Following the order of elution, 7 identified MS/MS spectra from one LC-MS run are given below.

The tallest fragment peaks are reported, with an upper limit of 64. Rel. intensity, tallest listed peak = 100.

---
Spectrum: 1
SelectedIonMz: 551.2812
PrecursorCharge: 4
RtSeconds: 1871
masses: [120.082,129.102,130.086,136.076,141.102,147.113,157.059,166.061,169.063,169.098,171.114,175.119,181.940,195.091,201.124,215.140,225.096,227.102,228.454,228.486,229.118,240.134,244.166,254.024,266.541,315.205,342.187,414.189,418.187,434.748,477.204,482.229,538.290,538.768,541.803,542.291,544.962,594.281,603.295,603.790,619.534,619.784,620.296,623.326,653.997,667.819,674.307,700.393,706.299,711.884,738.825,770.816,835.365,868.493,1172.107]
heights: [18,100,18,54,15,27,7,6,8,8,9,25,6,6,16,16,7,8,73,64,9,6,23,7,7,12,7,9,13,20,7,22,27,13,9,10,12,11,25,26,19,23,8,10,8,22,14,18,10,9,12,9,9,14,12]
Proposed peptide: KPEDQHLDLEEPAQEKAPK [0.90]
Mods: none
Calculated mass: 2201.0964 Da
Share of listed intensity explained: 36%
Species: Homo sapiens
Measured neutral mass: 2201.096 Da
Assignments:
y1-H2O	129.10
y1-NH3	130.09
y1	147.11
b3-H2O++	169.10
b4-NH3++	227.10
y2	244.17
y3	315.21
y6-NH3++	342.19
y8++	434.75
b8++	482.23
b9++	538.77
b10-H2O++	594.28
b10++	603.30
b11++	667.82
y6	700.39
y8	868.49

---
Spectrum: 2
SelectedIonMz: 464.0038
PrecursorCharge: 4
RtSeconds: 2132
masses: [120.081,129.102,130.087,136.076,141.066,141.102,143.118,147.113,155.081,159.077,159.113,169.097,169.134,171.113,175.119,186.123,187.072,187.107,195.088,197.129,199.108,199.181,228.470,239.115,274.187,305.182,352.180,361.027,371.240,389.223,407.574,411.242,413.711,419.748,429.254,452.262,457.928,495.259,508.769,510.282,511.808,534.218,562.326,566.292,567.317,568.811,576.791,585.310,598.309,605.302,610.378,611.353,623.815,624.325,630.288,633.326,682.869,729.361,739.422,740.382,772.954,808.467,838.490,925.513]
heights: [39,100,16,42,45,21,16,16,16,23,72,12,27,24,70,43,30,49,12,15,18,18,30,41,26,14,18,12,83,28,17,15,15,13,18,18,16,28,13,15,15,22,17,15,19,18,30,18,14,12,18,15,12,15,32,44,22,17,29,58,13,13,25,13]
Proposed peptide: M(ox)KEEVPTALVEAHVRK [0.90]
Mods: oxidation on M1
Calculated mass: 1851.9877 Da
Share of listed intensity explained: 17%
Species: Homo sapiens
Measured neutral mass: 1851.986 Da
Assignments:
y1-H2O	129.10
y1-NH3	130.09
y1	147.11
y11+++	407.57
y7++	419.75
y9++	511.81
b4	534.22
y10++	562.33
y5	610.38
y6	739.42
y7	838.49

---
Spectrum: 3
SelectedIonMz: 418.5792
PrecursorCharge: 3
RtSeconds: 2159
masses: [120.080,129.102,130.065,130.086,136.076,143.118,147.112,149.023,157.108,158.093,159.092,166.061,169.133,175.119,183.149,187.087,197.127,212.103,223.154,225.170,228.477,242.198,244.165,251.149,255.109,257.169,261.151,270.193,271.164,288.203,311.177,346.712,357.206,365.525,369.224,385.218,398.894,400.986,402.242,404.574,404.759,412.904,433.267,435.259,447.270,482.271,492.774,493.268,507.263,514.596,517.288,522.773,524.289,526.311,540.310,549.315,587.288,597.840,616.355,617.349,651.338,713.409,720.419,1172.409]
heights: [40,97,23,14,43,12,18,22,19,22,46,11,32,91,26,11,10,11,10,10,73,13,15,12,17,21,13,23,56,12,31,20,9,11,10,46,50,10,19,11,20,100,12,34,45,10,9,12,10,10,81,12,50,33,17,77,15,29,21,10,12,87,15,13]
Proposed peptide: RLDRPVVGWR [0.99]
Mods: none
Calculated mass: 1252.7153 Da
Share of listed intensity explained: 54%
Species: Homo sapiens
Measured neutral mass: 1252.716 Da
Assignments:
y1-H2O	157.11
y1-NH3	158.09
imm(W)	159.09
internal PV-CO	169.13
y1	175.12
internal PV	197.13
a2	242.20
b2	270.19
b4++	271.16
b5-NH3++	311.18
y6++	357.21
b6++	369.22
b3	385.22
prec-NH3+++	412.90
y7++	435.26
b8++	447.27
internal LDRP	482.27
y8++	492.77
y4	517.29
b4-NH3	524.29
b9++	540.31
y9++	549.32
y5	616.36
y6	713.41
b6-NH3	720.42

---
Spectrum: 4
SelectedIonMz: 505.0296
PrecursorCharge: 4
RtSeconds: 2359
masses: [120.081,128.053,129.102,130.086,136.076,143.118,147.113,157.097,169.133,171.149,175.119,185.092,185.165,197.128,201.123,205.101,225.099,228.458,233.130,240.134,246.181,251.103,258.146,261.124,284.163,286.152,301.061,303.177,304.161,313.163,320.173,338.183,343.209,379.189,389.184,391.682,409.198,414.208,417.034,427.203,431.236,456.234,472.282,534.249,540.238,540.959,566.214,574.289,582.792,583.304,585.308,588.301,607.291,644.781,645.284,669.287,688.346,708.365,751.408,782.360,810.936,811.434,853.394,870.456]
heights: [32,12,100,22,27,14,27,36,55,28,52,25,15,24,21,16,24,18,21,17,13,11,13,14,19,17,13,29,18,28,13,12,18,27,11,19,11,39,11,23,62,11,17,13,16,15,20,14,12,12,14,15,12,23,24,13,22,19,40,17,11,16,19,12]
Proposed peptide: SPVLPSGHHLQIPAHAEVK [0.90]
Mods: none
Calculated mass: 2016.0905 Da
Share of listed intensity explained: 23%
Species: Homo sapiens
Measured neutral mass: 2016.089 Da
Assignments:
y1-H2O	129.10
y1-NH3	130.09
y1	147.11
a2	157.10
b2	185.09
y2	246.18
b3	284.16
y15+++	540.96
y7	751.41
y15++	810.94
y15++ isotope	811.43

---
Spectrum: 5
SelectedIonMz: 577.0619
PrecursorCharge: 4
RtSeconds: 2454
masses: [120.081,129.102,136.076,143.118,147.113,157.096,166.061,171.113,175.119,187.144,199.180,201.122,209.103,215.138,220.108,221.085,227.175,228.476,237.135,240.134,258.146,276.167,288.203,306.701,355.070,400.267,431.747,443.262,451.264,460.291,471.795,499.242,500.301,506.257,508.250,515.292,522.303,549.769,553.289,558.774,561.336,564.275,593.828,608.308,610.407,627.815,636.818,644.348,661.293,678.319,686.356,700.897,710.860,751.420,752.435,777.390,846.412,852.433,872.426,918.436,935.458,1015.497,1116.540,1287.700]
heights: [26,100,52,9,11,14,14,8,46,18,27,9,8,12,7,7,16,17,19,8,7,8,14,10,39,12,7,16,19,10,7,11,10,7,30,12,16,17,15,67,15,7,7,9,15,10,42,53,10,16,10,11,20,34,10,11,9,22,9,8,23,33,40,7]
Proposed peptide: LRNLLHDNELSDLKEDKPR [0.90]
Mods: none
Calculated mass: 2304.2186 Da
Share of listed intensity explained: 18%
Species: Homo sapiens
Measured neutral mass: 2304.218 Da
Assignments:
y1	175.12
y4++	258.15
y3	400.27
b7++	431.75
y7++	443.26
y4	515.29
b9++	553.29
b5	610.41
y5	644.35
b12++	710.86
b11-H2O	1287.70

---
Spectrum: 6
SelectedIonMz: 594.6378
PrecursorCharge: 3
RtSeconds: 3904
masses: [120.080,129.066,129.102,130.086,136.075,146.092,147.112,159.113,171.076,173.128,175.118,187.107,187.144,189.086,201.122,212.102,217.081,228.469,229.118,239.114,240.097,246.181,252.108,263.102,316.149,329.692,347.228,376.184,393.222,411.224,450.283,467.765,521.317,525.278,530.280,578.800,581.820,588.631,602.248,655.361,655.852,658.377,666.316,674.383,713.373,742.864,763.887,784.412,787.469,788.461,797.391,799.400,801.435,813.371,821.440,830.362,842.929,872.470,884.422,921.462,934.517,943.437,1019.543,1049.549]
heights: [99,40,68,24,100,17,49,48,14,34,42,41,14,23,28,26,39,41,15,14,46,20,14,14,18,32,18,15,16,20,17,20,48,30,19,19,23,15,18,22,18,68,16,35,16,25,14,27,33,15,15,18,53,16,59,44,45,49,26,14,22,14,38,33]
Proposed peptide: QQTDFLDIYHAFRK [0.99]
Mods: none
Calculated mass: 1780.8897 Da
Share of listed intensity explained: 51%
Species: Homo sapiens
Measured neutral mass: 1780.892 Da
Assignments:
imm(F)	120.08
y1-H2O	129.10
y1-NH3	130.09
imm(Y)	136.08
y1	147.11
internal TD-CO	189.09
internal LD-CO	201.12
internal TD	217.08
internal LD	229.12
b2-H2O	239.11
b2-NH3	240.10
internal DF	263.10
y5++	329.69
internal DFL	376.18
y6++	411.22
y3	450.28
y7++	467.77
y4	521.32
y8++	525.28
y9++	581.82
prec-H2O+++	588.63
y10++	655.36
y5	658.38
y6	821.44
b7-H2O	830.36
y7	934.52
y8	1049.55

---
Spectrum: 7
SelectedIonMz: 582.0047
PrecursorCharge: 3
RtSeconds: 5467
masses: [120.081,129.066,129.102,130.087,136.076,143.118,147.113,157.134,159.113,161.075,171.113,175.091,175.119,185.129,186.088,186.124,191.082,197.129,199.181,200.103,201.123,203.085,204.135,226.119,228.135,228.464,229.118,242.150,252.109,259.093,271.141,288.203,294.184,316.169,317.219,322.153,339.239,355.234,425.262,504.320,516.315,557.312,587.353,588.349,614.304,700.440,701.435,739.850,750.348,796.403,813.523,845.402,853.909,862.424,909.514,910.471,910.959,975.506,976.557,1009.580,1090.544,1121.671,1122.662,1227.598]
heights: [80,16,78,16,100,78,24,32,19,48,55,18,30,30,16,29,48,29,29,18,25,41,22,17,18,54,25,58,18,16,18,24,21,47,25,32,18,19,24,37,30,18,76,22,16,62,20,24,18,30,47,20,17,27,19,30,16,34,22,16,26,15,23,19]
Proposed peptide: GLALLNGEYLLAAQLGK [0.99]
Mods: none
Calculated mass: 1742.9931 Da
Share of listed intensity explained: 39%
Species: Homo sapiens
Measured neutral mass: 1742.992 Da
Assignments:
y1-H2O	129.10
y1-NH3	130.09
imm(Y)	136.08
a2	143.12
y1	147.11
y3++	159.11
b2	171.11
y2-H2O	186.12
y2	204.14
b3	242.15
internal AAQ	271.14
y6++	294.18
y3	317.22
b4	355.23
y5	516.32
y6	587.35
y7	700.44
y8	813.52
Probably co-isolated: MALIQMGSVEEAVQALIDLHNHDLGENHHLR (6+), giving y1 175.12, b2 203.09, y2 288.20, b3 316.17, y3 425.26, b5 557.31, y7 862.42, y9 1090.54, y10 1227.60

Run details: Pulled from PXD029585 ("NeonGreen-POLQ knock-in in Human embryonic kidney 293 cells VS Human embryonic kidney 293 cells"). The sample under study is from Homo sapiens. Recorded for this sample: strain: HEK-293T; material: nuclear extract; extract: mNeonGreen-Trap immunoprecipitation. Cleaved with trypsin. Run on Orbitrap Exploris 480, fragmented with HCD.